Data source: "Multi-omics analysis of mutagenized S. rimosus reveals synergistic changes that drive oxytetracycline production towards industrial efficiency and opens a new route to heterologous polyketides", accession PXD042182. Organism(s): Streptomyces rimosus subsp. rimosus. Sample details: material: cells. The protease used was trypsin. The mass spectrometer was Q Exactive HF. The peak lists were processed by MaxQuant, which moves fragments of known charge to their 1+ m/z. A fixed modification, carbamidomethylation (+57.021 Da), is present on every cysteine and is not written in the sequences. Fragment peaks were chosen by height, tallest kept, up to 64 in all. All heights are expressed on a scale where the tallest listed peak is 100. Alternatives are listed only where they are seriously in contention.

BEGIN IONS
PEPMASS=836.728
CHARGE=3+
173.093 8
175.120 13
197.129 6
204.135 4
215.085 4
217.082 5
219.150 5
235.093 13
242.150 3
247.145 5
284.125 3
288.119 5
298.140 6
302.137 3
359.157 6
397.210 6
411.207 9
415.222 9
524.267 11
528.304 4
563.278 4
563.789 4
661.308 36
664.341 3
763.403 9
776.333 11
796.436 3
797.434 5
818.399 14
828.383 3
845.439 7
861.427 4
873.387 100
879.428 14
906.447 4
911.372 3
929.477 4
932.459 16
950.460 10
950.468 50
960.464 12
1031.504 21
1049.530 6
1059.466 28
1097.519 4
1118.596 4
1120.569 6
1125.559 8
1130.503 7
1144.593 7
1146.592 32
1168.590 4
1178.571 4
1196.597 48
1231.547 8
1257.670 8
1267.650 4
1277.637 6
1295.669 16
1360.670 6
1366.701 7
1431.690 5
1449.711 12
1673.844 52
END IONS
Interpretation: AAALAEHGGTAPVMTAWPDGGAWDR
Match confidence: very high
Calculated mass: 2507.1652 Da; Matched intensity: 53%; Bonds covered: 12 of 24; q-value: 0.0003; From protein: Tyrocidine synthase 1 (tycA, A0ABY3ZDH1); Position in protein: 109-133; Organism: Streptomyces rimosus; Order not fixed by the main ion series: A1-H7, G8-T10, G20-D24
Peak identities:
873.39: y8
950.47: b11
661.31: y6
1146.59: b13
1059.47: y9
932.46: b11-H2O
818.40: b17++
879.43: b10
175.12: y1
1449.71: b16
524.27: b12++
776.33: y7
173.09: internal-TA
1231.55: y11
1130.50: y10
1277.64: b14
197.13: internal-PV
1360.67: b15-H2O
1431.69: b16-H2O
861.43: b10-H2O
1118.60: a13
664.34: b7